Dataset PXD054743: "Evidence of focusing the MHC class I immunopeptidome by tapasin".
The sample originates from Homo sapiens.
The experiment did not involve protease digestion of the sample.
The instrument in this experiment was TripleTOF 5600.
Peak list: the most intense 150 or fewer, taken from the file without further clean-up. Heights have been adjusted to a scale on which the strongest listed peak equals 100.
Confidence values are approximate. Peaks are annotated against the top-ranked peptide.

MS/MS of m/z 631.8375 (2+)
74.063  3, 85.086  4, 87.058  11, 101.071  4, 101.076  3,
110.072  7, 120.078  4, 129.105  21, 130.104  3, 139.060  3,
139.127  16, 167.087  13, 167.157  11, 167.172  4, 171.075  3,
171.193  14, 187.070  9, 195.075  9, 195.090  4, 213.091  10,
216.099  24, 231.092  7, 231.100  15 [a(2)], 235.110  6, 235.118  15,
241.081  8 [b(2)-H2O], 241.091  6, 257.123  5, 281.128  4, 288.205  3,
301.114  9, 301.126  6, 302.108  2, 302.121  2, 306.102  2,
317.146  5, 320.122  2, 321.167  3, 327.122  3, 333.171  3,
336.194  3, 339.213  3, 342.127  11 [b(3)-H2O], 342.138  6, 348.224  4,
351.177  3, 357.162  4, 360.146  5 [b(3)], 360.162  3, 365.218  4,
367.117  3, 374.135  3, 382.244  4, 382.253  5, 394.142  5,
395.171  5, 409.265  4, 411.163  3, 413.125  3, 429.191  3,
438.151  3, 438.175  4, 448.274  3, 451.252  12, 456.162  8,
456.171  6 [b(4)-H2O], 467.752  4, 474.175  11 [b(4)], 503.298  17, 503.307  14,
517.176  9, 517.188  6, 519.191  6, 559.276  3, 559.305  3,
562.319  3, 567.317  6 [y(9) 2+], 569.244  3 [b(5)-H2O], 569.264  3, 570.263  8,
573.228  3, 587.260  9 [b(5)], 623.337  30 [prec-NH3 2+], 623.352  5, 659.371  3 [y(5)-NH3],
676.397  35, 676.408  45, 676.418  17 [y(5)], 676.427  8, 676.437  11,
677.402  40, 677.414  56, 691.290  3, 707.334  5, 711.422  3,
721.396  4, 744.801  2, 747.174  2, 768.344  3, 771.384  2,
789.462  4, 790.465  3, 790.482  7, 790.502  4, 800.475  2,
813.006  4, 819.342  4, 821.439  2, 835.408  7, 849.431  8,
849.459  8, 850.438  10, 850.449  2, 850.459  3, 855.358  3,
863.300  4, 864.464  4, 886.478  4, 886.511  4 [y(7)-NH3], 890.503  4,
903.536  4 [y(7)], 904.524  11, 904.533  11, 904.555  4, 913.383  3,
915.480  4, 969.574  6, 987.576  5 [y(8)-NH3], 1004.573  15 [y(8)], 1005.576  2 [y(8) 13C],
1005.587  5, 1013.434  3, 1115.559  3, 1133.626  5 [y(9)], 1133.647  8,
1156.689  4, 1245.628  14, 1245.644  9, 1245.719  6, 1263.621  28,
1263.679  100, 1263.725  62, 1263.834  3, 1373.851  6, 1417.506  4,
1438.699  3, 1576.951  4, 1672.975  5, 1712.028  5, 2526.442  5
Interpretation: EETNIPKRLY
Probability: 90%
Mods: none
Theoretical neutral mass: 1261.6667 Da
Precursor error: -4.9 ppm
Share of listed intensity explained: 13%
Backbone bonds with an ion: 5 of 9
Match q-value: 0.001
Species: Homo sapiens
Neutral mass: 1261.660 Da
Residues whose order the peaks leave open: P6-Y10